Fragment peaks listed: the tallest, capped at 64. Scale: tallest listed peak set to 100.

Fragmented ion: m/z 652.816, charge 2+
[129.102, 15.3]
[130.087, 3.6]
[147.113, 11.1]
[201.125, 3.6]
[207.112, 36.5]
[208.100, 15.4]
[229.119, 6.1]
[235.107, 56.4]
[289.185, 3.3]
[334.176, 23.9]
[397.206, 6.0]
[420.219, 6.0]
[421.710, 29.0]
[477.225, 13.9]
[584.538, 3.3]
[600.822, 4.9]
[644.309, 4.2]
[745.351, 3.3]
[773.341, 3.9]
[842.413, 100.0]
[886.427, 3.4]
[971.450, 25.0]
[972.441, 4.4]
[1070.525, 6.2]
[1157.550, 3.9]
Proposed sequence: SFVEPTSHGTSR
Match confidence: 99%
Modified residues: none
Monoisotopic mass: 1303.6157 Da
Matched intensity: 80%
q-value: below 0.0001
Protein: Carbon-monoxide dehydrogenase large subunit (RAM_15460, A0A9R0U8I4)
Order not shown by the fragments: S1-F2, S7-H8, G9-R12
Peak labels:
201.125	int. VE-CO
207.112	a2
229.119	int. VE
235.107	b2
334.176	b3
420.219	y4
421.710	y8++
477.225	y9-H2O++
644.309	y6
745.351	y7
842.413	y8
971.450	y9
1070.525	y10

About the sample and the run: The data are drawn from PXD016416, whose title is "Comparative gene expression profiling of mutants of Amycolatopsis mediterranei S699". Sample species: Amycolatopsis mediterranei S699. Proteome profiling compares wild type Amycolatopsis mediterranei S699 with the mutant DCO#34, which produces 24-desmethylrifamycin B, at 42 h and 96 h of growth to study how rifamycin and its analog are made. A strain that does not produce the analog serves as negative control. Sample conditions: material: cells. Enzyme used for proteolysis: trypsin. The instrument in this experiment was Q Exactive.